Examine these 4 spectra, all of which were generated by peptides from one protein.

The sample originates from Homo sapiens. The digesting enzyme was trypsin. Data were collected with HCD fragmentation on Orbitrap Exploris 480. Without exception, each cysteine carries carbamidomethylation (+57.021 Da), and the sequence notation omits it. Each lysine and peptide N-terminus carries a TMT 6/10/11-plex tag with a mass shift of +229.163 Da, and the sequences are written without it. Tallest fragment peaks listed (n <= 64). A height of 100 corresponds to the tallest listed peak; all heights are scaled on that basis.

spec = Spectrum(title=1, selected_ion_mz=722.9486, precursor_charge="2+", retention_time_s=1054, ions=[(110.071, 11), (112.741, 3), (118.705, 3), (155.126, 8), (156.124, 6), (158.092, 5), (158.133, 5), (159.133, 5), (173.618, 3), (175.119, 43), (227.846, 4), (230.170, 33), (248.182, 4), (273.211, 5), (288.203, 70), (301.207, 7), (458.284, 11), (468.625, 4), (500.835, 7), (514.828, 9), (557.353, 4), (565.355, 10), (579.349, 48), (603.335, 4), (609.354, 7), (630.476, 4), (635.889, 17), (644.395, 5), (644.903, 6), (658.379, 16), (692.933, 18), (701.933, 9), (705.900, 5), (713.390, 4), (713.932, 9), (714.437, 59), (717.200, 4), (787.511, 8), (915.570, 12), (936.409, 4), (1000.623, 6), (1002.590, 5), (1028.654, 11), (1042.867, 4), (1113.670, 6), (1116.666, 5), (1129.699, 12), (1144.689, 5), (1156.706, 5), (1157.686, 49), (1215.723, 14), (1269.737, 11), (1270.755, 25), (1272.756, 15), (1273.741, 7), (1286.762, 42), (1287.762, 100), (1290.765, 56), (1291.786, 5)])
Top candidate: AKEQLEIR - highly likely
Peak labels:
288.203: y2
714.437: parent-NH3 2+
1157.686: b6
579.349: b6 2+
175.119: y1
230.170: intact tag
1270.755: b7
635.889: b7 2+
658.379: y5
1129.699: a6
915.570: b4
1028.654: b5
458.284: b4 2+
713.932: parent-H2O 2+
514.828: b5 2+
787.511: b3
301.207: b1
1144.689: y7
158.092: y1-NH3
273.211: a1
630.476: a2

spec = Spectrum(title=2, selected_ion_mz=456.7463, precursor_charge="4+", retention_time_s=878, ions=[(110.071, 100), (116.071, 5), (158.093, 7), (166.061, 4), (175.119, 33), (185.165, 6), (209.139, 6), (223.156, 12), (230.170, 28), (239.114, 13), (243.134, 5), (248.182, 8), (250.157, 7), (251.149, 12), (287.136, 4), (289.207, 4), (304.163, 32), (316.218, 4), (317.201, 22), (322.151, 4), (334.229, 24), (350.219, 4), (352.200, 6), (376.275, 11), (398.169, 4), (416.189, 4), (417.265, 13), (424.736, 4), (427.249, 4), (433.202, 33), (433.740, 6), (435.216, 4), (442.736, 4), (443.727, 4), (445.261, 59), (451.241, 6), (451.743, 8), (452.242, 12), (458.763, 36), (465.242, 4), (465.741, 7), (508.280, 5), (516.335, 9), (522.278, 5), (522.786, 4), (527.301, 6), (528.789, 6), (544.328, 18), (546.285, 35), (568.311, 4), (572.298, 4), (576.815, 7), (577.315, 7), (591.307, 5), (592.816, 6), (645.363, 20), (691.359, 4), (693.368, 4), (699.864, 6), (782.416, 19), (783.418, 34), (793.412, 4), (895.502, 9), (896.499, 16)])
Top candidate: SQVM[+15.9949]THLHVIEER - almost certain
Peak labels:
110.071: H immonium
445.261: b2
546.285: y4
175.119: y1
433.202: y3
304.163: y2
230.170: intact tag
317.201: b1
645.363: y5
782.416: y6
544.328: b3
417.265: a2
239.114: internal-TH
452.242: parent-H2O 4+
251.149: internal-HL
223.156: internal-HL-CO
516.335: a3
895.502: y7
158.093: y1-NH3
352.200: internal-THL
527.301: b3-NH3
243.134: internal-IE
427.249: b2-H2O
465.242: b6 2+
287.136: y2-NH3
691.359: b4
350.219: internal-LHV
289.207: a1

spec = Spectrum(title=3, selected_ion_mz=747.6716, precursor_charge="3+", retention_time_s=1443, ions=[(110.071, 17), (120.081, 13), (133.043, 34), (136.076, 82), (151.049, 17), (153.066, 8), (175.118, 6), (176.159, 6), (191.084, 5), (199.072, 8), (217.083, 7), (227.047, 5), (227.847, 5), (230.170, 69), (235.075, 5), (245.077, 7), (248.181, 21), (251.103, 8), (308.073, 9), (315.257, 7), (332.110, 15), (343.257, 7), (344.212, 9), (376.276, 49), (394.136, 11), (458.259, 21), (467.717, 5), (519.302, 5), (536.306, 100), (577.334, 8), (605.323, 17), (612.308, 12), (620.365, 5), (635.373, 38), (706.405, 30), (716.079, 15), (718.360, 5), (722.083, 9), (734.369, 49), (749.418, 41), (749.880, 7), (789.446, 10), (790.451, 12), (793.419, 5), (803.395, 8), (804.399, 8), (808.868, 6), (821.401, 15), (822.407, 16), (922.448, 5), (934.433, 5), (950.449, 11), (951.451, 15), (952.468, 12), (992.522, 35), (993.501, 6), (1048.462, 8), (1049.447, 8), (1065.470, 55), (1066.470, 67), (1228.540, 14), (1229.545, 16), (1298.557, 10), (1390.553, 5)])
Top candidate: NNFESEDYCM[+15.9949]AVCK - almost certain
Peak labels:
536.306: y2
136.076: Y immonium
230.170: intact tag
1066.470: b7 M+1
1065.470: b7
376.276: y1
734.369: b4
635.373: y3
133.043: C(cam) immonium
706.405: y4
458.259: b2
605.323: b3
1229.545: b8 M+1
332.110: internal-SED
821.401: b5
1228.540: b8
120.081: F immonium
950.449: b6
789.446: y5-CH4SO
308.073: internal-CM[+15.9949]
344.212: b1
577.334: a3
1048.462: b7-NH3
804.399: b5-H2O M+1
803.395: b5-H2O
199.072: internal-ES-H2O
245.077: internal-ED
217.083: internal-ES
922.448: a6

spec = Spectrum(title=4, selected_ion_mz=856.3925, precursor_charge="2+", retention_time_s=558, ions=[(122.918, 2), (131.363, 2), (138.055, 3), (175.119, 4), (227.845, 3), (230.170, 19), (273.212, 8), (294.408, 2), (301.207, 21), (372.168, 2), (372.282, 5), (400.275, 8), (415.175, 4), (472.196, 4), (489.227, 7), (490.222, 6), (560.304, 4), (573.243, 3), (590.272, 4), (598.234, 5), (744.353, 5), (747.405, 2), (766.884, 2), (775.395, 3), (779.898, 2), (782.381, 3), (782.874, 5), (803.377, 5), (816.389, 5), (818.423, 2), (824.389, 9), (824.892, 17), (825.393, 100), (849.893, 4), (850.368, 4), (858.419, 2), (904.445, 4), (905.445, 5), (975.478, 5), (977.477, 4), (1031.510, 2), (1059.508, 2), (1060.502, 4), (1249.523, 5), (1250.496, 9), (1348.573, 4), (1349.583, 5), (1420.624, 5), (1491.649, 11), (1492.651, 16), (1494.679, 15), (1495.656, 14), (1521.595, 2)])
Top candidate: AVCSQEAM[+15.9949]TGPCR - almost certain
Peak labels:
301.207: b1
230.170: intact tag
824.389: parent-CH4SO 2+
400.275: b2
273.212: a1
489.227: y4
372.282: a2
975.478: b7
415.175: y3-NH3
472.196: y4-NH3
175.119: y1
560.304: b3
904.445: b6
590.272: y5
775.395: b5
573.243: y5-NH3
747.405: a5

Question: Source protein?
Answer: Amyloid beta precursor like protein 2 (APLP2, Q06481).

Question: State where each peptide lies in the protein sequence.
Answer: AVCSQEAMTGPCR (308-320), NNFESEDYCMAVCK (348-361), AKEQLEIR (393-400), SQVMTHLHVIEER (527-539).

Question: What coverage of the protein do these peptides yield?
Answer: They account for 48 of the protein's 763 residues (6%).